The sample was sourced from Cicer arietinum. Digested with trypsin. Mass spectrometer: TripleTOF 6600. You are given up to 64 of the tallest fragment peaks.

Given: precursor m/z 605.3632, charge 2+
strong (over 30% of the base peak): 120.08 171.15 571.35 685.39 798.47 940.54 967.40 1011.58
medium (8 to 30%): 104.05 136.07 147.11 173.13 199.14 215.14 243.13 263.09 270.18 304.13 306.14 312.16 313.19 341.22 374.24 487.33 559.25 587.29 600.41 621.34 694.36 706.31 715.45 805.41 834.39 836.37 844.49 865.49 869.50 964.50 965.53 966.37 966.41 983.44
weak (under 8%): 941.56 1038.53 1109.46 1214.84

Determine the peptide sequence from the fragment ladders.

Precursor record: m/z 605.3632 | charge 2+ | neutral mass 1208.712 Da.

y series, C-terminal end first, starting from the mass of water plus a proton (19.018):
y1 147.11: +128.09 = K
y 571.35: +424.24 = unidentified residues
y 685.39: +114.04 = N
y 798.47: +113.08 = L/I
y 869.50: +71.03 = A
y 940.54: +71.04 = A
y 1011.58: +71.04 = A
The gap from the last y ion to the whole peptide (MH+) is 198.14, which corresponds to a mass that would fit V + V

Reading from the N-terminal end, the b series starts at a proton (1.007):
b2 199.14: +198.13 = a mass that would fit V + V
b3 270.18: +71.04 = A
b4 341.22: +71.04 = A

These singly charged ions give only part of the sequence: <198.13>AAALN<424.24>K. L is written for L/I.

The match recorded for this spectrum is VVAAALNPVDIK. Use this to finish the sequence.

VV weighs 198.137, for the gap of 198.13.
PVDI weighs 424.232, for the gap of 424.24.
Peptide mass: 1208.713 Da (calculated).

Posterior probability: 99%
Peak identities: 147.11 -> y(1), 171.15 -> a(2), 199.14 -> b(2), 270.18 -> b(3), 313.19 -> internal-VAAA, 341.22 -> b(4), 571.35 -> y(5), 685.39 -> y(6), 798.47 -> y(7), 869.50 -> y(8), 940.54 -> y(9), 1011.58 -> y(10)